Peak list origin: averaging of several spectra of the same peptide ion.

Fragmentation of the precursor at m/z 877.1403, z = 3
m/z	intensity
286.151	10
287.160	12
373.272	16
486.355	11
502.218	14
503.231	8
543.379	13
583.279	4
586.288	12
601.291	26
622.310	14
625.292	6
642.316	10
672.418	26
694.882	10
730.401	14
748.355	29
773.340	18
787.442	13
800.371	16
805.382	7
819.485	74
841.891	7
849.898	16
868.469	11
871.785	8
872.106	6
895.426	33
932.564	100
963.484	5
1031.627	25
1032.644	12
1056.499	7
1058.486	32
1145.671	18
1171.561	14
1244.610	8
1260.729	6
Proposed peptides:
  VWSEVFFYLAQNNVLFEGILLK [secure, 99%]
Modifications: none
Formula: C129H189N27O32
Calculated monoisotopic mass: 2628.3992 Da
Matched intensity: 68%
Residues whose order the peaks leave open: V1-W2, S3-E4, A10-N12, L20-K22
Assignments: 286.15 = b2+ | 373.27 = y3+ | 486.36 = y4+ | 502.22 = b4+ | 543.38 = y5+ | 583.28 = b5-H2O+ | 601.29 = b5+ | 672.42 = y6+ | 748.36 = b6+ | 819.49 = y7+ | 895.43 = b7+ | 932.56 = y8+ | 1031.63 = y9+ | 1032.64 = y9+ isotope | 1058.49 = b8+ | 1145.67 = y10+ | 1171.56 = b9+

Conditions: organism=Zea mays. Dissociation method: CID.